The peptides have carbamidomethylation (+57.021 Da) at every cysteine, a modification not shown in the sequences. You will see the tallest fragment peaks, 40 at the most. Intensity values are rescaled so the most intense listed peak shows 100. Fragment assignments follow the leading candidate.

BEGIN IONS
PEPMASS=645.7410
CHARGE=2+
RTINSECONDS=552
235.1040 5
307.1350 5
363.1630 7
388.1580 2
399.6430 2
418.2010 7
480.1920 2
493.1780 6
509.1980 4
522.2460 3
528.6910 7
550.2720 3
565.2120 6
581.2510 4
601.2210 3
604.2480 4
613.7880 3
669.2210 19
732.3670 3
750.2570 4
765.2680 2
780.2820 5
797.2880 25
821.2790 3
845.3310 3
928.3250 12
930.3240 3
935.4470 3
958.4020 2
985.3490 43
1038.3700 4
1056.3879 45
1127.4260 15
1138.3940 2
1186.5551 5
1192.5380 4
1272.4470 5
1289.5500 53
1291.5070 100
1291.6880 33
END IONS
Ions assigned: y_2 +CK = 307.1350; y_4 +SD = 509.1980; y_5 +C = 669.2210; y_6 +Q = 797.2880; y_7 +M = 928.3250; y_8 +G = 985.3490; y_8^2 = 493.1780; y_9 +A = 1056.3879; y_9^2 = 528.6910; y_10 +A = 1127.4260; b_2 +YA = 235.1040; b_4 +AG = 363.1630; y_9-H2O = 1038.3700; b_6-H2O = 604.2480; b_7-NH3 = 765.2680
Hits:
1. YAAGMQCSDCK - 0.99
Mods: only the fixed ones
Molecular formula: C50H79N15O19S3
Calculated monoisotopic mass: 1289.4839 Da
Precursor mass error: -12.7 ppm
Backbone bonds with an ion: 8 of 10
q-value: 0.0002
Protein match: protein kinase C (PDIGIT_LOCUS698, A0A9W4U1V7)
Position in protein: 485-495
Measured neutral mass: 1289.467 Da

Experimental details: The sample was taken from Periconia digitata. Sample details: strain: Y3 (CNCM I-4278); material: mycelium. Proteolytic enzyme: trypsin. The measurements were made on timsTOF Pro.